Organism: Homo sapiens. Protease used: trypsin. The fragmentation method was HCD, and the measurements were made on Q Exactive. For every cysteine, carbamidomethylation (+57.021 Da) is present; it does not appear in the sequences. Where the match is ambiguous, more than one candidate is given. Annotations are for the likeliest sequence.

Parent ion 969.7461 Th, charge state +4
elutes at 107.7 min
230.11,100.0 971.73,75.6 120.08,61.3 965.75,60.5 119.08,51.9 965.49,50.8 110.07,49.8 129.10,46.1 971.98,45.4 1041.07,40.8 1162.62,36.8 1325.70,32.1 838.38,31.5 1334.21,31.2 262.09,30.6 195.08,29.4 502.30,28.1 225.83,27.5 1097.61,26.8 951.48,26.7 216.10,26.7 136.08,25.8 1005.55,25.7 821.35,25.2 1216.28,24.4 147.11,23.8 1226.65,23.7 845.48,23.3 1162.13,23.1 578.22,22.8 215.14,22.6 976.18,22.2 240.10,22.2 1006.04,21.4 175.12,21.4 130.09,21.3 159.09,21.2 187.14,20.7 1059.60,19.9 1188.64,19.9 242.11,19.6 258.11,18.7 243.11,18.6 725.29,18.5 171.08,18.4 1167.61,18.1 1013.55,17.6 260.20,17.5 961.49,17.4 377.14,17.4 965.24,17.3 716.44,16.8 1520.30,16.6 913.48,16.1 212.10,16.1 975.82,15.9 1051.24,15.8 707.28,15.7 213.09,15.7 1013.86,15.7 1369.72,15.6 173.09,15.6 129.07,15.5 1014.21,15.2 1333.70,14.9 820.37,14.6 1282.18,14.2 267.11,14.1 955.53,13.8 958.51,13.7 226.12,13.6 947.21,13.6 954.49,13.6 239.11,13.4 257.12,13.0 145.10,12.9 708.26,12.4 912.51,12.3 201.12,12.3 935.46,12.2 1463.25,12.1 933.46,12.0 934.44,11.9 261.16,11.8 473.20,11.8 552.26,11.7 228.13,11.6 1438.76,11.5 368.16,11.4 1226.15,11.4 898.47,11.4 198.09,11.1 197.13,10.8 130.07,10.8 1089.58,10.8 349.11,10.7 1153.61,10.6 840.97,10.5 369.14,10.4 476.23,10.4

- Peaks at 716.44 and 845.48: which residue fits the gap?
  The step is 129.04; glutamate (E) has residue mass 129.04 and matches it.

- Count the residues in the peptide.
  34 residues in total.

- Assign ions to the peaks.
  230.11 (b2), 120.08 (imm F), 965.75 (prec-NH3^4+i), 965.49 (prec-NH3^4), 110.07 (imm H), 129.10 (y1-H2O), 1041.07 (y18^2), 1325.70 (y11), 838.38 (b7), 1334.21 (y23^2+i), 262.09 (int(M(ox)N)), 502.30 (y4), 1097.61 (y19^2), 951.48 (b8), 216.10 (int(SQ)), 1005.55 (y17^2), 821.35 (b7-NH3), 1216.28 (y32^3), 147.11 (y1), 1226.65 (y21^2+i), 845.48 (y7), 1162.13 (y20^2), 578.22 (b5), 215.14 (int(TL)), 240.10 (int(QE-H2O)), 130.09 (y1-NH3), 187.14 (int(TL-CO)), 1059.60 (y9), 1188.64 (y10), 258.11 (int(QE)), 243.11 (int(NQ)), 725.29 (b6), 1013.55 (y27^3), 260.20 (y2), 377.14 (b3), 965.24 (prec-H2O^4), 716.44 (y6), 212.10 (b2-H2O), 1051.24 (y28^3), 707.28 (b6-H2O), 213.09 (b2-NH3), 173.09 (int(TA)), 1333.70 (y23^2), 820.37 (b7-H2O), 267.11 (int(HE)), 239.11 (int(HE-CO)), 257.12 (int(QQ)), 145.10 (int(TA-CO)), 708.26 (b6-NH3), 201.12 (int(LS)), 1463.25 (y26^2), 933.46 (b8-H2O), 934.44 (b8-NH3), 261.16 (int(FL)), 473.20 (int(SQQE)), 228.13 (int(IN)), 1438.76 (y12), 368.16 (int(HET)), 1226.15 (y21^2), 898.47 (y15^2), 198.09 (int(SQ-H2O)), 197.13 (int(TL-H2O)), 1153.61 (y20-NH3^2), 840.97 (y14^2)

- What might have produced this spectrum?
  TQM(ox)NSFLLSTASQQEIATLDNKIHETIETINQLK
Assignment confidence: almost certain, 99%

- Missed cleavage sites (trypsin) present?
  Cleavage was missed after K22, for a total of 1.

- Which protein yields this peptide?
  SWI/SNF-related matrix-associated actin-dependent regulator of chromatin subfamily D member 1 (SMARCD1, Q96GM5), residues 402 to 435.